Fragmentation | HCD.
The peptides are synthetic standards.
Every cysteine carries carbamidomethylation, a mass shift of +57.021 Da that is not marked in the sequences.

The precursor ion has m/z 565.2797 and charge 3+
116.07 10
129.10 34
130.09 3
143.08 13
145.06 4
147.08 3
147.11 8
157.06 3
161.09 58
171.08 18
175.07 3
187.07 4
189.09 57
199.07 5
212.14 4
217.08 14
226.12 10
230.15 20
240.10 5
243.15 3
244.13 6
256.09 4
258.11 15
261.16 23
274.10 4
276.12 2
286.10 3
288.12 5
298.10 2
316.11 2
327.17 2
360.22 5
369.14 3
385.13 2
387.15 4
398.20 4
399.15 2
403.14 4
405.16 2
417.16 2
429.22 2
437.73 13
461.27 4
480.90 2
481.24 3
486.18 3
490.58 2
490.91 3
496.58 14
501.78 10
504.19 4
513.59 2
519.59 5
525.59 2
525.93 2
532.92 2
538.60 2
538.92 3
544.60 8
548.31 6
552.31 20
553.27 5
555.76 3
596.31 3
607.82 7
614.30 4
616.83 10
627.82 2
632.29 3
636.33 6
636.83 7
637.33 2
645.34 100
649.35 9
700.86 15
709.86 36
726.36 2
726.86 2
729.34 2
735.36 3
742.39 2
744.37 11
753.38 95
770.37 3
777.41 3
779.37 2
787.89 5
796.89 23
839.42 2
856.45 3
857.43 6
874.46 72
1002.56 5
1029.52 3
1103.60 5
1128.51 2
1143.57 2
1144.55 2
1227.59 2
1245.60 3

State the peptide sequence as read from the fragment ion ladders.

The precursor's neutral mass is 1692.817 Da, given m/z 565.2797 and charge 3+.

y fragments, read from the C-terminus, starting with one water and one proton (19.018):
y1 147.11: +128.09 = K
y2 261.16: +114.05 = N
y3 360.22: +99.06 = V
y4 461.27: +101.05 = T
y5 548.31: +87.04 = S
y6 649.35: +101.04 = T
y7 777.41: +128.06 = Q
y8 874.46: +97.05 = P
y9 1002.56: +128.10 = K
y10 1103.60: +101.04 = T
MH+ exceeds the last y ion by 590.22, corresponding to an open gap

Beginning at a proton (1.007), read the b ions from the N-terminus:
b2 189.09: +188.08 = possibly S + T (order not shown)
b3 276.12: +87.03 = S
b4 405.16: +129.04 = E

Joining the ladders at b 405.16 and y 1103.60: 186.07 = possibly W, or A + D, or E + G (order not shown)

The steps fix <188.08>SE<186.07>TKPQTSTVNK, where a mass stands for residues that they leave open.

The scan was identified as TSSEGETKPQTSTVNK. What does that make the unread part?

TS accounts for the 188.08 gap (calc. 188.080).
GE accounts for the 186.07 gap (calc. 186.064).
Total: 1692.817 Da calculated, 1692.817 Da from the precursor.

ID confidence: 99%
Labelled peaks: y12^2 = 645.34; y14^2 = 753.38; y8 = 874.46; a2 = 161.09; b2 = 189.09; y13^2 = 709.86; y1-H2O = 129.10; y15^2 = 796.89; y2 = 261.16; y10^2 = 552.31; internal-TK = 230.15; b2-H2O = 171.08; b3-H2O = 258.11; y13-H2O^2 = 700.86; internal-SE = 217.08; y8^2 = 437.73; y14-H2O^2 = 744.37; internal-PQ = 226.12; y9^2 = 501.78; y11^2 = 616.83; y6 = 649.35; y1 = 147.11; y11-H2O^2 = 607.82; y12-NH3^2 = 636.83; y12-H2O^2 = 636.33; y2-NH3 = 244.13; y5 = 548.31; y8-NH3 = 857.43; internal-SE-H2O = 199.07; y15-H2O^2 = 787.89; y9 = 1002.56; y10 = 1103.60; y3 = 360.22; internal-GET = 288.12; internal-SEG = 274.10; y4 = 461.27; internal-SEG-H2O = 256.09; internal-TK-H2O = 212.14; internal-EG = 187.07; b4-H2O = 387.15; internal-SEGE = 403.14; internal-SS = 175.07; y1-NH3 = 130.09; y8-H2O = 856.45; y2-H2O = 243.15; y7 = 777.41; internal-SS-CO = 147.08; internal-SS-H2O = 157.06; b3 = 276.12; y8-NH3^2 = 429.22; internal-EGE-H2O = 298.10; b4 = 405.16; internal-EGE = 316.11; internal-PQT = 327.17; b11-H2O = 1128.51; internal-EGET = 417.16